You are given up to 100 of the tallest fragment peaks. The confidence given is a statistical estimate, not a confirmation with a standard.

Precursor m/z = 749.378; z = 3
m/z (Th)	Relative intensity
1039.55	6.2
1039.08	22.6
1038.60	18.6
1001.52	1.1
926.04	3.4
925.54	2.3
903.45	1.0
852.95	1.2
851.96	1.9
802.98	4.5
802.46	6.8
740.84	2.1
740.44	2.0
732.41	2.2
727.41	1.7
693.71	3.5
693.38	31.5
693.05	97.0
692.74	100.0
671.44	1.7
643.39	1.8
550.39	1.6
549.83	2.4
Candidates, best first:
  AVPEFVGGSADLTPSNNTRWK 60%
  anything else 40%
Labelled peaks: 692.74: y19^3 | 802.46: y15^2 | 925.54: y17^2 | 1038.60: y19^2

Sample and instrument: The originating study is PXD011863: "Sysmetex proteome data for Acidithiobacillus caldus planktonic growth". The sample under study is from Acidithiobacillus caldus. Part of a biomining project studying planktonic and mineral-attached (biofilm) cells of acidophilic bacteria during chalcopyrite bioleaching, alone or in combinations and inoculation orders. This dataset holds proteomes of planktonic Acidithiobacillus caldus cells. The sample: material: planktonic cells. Digestion enzyme: trypsin. Recorded on LTQ Orbitrap Elite. Fragment masses are of low resolution, good to about 0.5 m/z.